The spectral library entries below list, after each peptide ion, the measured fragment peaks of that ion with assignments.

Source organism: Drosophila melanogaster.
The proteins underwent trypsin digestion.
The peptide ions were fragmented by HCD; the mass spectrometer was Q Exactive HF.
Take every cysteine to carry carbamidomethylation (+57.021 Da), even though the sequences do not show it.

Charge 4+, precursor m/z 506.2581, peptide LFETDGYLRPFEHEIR
• 140.071 / 28
• 154.253 / 5
• 171.077 / 6
• 175.119 / 34 = y1
• 185.092 / 7
• 186.092 / 7
• 186.832 / 9
• 186.848 / 6
• 195.076 / 11
• 213.087 / 10
• 217.082 / 10 = int(TD)
• 233.165 / 71 = a2
• 244.166 / 10
• 249.123 / 39 = int(FE-28)
• 253.166 / 8
• 261.160 / 22 = b2
• 274.266 / 9
• 277.117 / 14 = int(FE)
• 277.658 / 11 = y4(2+)
• 288.204 / 66 = y2
• 297.773 / 8
• 301.060 / 9
• 302.759 / 11
• 374.663 / 7
• 417.243 / 8 = y3
• 420.371 / 16
• 502.195 / 7
• 533.783 / 7 = y8-17(2+)
• 542.283 / 6 = y8(2+)
• 542.794 / 7
• 554.305 / 31 = y4
• 581.957 / 10
• 598.834 / 48 = y9(2+)
• 599.822 / 8
• 680.362 / 10 = y10(2+)
• 708.873 / 100 = y11(2+)
• 766.250 / 7
• 766.384 / 46 = y12(2+)
• 766.891 / 54 = y12(2+) 13C
• 816.915 / 82 = y13(2+)
• 818.396 / 7
• 872.935 / 11 = y14-17(2+)
• 881.437 / 8 = y14(2+)
• 881.925 / 15
• 927.467 / 39 = y7
• 928.483 / 11
• 1681.401 / 33
Confidence: very strong

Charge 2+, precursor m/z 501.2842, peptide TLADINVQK
• 70.066 / 9
• 72.082 / 6 = imm. V
• 74.061 / 5 = a1
• 84.045 / 4 = imm. Q-17
• 84.081 / 4 = imm. K-17
• 86.097 / 50 = imm. L/I
• 101.071 / 10 = imm. Q
• 110.072 / 6
• 112.087 / 4
• 116.071 / 3
• 120.081 / 4
• 125.323 / 11
• 125.334 / 7
• 129.103 / 6 = y1-18
• 130.087 / 4 = y1-17
• 131.118 / 5
• 136.076 / 7
• 143.118 / 6
• 147.113 / 6 = y1
• 156.114 / 7
• 157.108 / 3
• 157.133 / 4
• 158.093 / 8
• 175.119 / 100
• 185.129 / 3
• 186.124 / 25
• 187.144 / 87 = a2
• 201.124 / 3
• 214.119 / 51
• 215.140 / 17 = b2
• 226.119 / 4
• 228.135 / 4
• 228.171 / 3
• 242.150 / 4
• 257.161 / 4 = y2-18
• 258.145 / 6 = y2-17
• 268.166 / 3 = b3-18
• 271.177 / 66
• 274.104 / 3
• 275.172 / 8 = y2
• 288.204 / 8
• 300.155 / 3 = int(LAD)
• 316.150 / 3
• 318.145 / 4
• 327.203 / 21 = int(INV)
• 339.203 / 4
• 343.161 / 3 = int(DIN)
• 361.188 / 4
• 370.244 / 5
• 374.240 / 4 = y3
• 380.230 / 6
• 389.180 / 3
• 414.197 / 5 = int(ADIN)
• 459.293 / 3
• 466.282 / 4
• 467.262 / 5
• 474.273 / 5
• 483.305 / 7
• 484.288 / 82
• 488.284 / 4 = y4
• 513.266 / 5
• 601.365 / 6 = y5
• 716.396 / 5 = y6
• 787.434 / 19 = y7
Confidence: very strong

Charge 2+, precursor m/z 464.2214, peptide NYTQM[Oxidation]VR
• 64.333 / 4
• 64.340 / 5
• 64.367 / 5
• 67.033 / 4
• 70.066 / 17
• 70.089 / 4
• 72.081 / 6 = imm. V
• 73.048 / 17
• 74.061 / 6 = imm. T
• 84.045 / 6 = imm. Q-17
• 84.081 / 5
• 86.097 / 17
• 87.056 / 14 = a1
• 88.040 / 69
• 91.058 / 12
• 110.071 / 4
• 120.081 / 9
• 129.103 / 57
• 129.113 / 4 = imm. R
• 130.087 / 5
• 136.076 / 81 = imm. Y
• 143.118 / 61
• 146.060 / 14
• 147.113 / 23
• 149.045 / 6
• 171.113 / 33
• 175.120 / 19 = y1
• 188.071 / 4
• 191.081 / 5
• 219.760 / 46
• 223.064 / 9
• 226.118 / 5
• 233.093 / 26
• 250.118 / 100 = a2
• 258.145 / 4
• 261.088 / 12 = b2-17
• 274.187 / 11 = y2
• 276.155 / 10
• 278.113 / 14 = b2
• 291.170 / 9
• 319.166 / 5
• 341.018 / 5
• 342.019 / 10
• 343.016 / 19
• 344.169 / 25
• 345.107 / 5
• 359.029 / 27
• 360.030 / 38
• 361.026 / 85
• 363.695 / 5
• 412.185 / 11
• 421.225 / 13 = y3
• 430.088 / 6
• 431.086 / 30
• 462.220 / 6
• 485.281 / 23 = y4-64
• 549.282 / 28 = y4
• 586.332 / 70 = y5-64
• 650.329 / 45 = y5
• 687.332 / 19
• 726.375 / 12
• 758.370 / 5
• 759.378 / 14
• 823.373 / 5
Confidence: very strong

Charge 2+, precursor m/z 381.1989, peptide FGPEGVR
• 53.037 / 4
• 53.047 / 6
• 53.060 / 6
• 53.070 / 4
• 53.106 / 5
• 53.152 / 4
• 53.162 / 5
• 53.179 / 4
• 53.186 / 6
• 53.193 / 5
• 53.206 / 4
• 53.217 / 6
• 53.226 / 6
• 53.229 / 5
• 53.231 / 6
• 53.241 / 6
• 53.248 / 4
• 53.263 / 5
• 53.268 / 4
• 53.275 / 5
• 53.283 / 4
• 53.286 / 10
• 55.058 / 4
• 55.226 / 4
• 55.252 / 5
• 55.294 / 4
• 55.299 / 4
• 57.486 / 6
• 69.071 / 4
• 70.066 / 56 = imm. P
• 72.082 / 41 = imm. V
• 84.045 / 10 = imm. E-18
• 84.081 / 16
• 86.097 / 100
• 102.056 / 10 = imm. E
• 110.072 / 5
• 120.081 / 94 = imm. F
• 127.087 / 6
• 129.103 / 34
• 130.086 / 10
• 136.076 / 72
• 147.113 / 16
• 155.081 / 5
• 175.119 / 23 = y1
• 177.102 / 11 = a2
• 199.107 / 6
• 199.180 / 5
• 201.123 / 4
• 205.097 / 6 = b2
• 213.033 / 18
• 217.082 / 4
• 219.091 / 17
• 219.118 / 38
• 223.108 / 17
• 227.101 / 5
• 279.156 / 55 = y5(2+)
• 331.208 / 21 = y3
• 403.230 / 4
• 460.252 / 17 = y4
• 486.290 / 4
• 510.270 / 5
• 557.302 / 12 = y5
• 597.297 / 6 = y6-17
• 614.325 / 10 = y6
Confidence: strong

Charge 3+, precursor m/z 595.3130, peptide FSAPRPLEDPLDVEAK
• 126.233 / 7
• 129.102 / 29 = y1-18
• 130.087 / 23 = y1-17
• 147.113 / 33 = y1
• 154.250 / 7
• 162.091 / 27
• 183.151 / 7
• 207.113 / 61 = a2
• 217.097 / 74 = b2-18
• 218.150 / 65 = y2
• 219.336 / 100
• 219.362 / 20
• 225.689 / 6
• 229.154 / 7
• 235.108 / 25 = b2
• 254.162 / 7 = int(PR)
• 288.134 / 7 = b3-18
• 322.767 / 5
• 326.171 / 23 = int(DPL)
• 329.183 / 12 = y3-18
• 344.144 / 7 = int(DVE)
• 347.193 / 11 = y3
• 357.067 / 8
• 369.141 / 9
• 386.218 / 14 = y7(2+)
• 446.260 / 27 = y4
• 561.292 / 27 = y5
• 664.374 / 7
• 674.372 / 9 = y6
• 708.367 / 36 = int(PRPLED)
• 739.899 / 36 = y13(2+)
• 769.429 / 6 = b7
• 771.427 / 62 = y7
• 775.408 / 45 = y14(2+)
• 779.406 / 42
• 818.933 / 62 = y15(2+)
• 866.438 / 33
• 1013.500 / 33 = b9
• 1033.535 / 9
• 1104.584 / 11
• 1191.593 / 8
• 1225.649 / 13 = y11
• 1261.660 / 8
• 1719.024 / 6
• 1719.924 / 30
• 1720.552 / 27
Confidence: very strong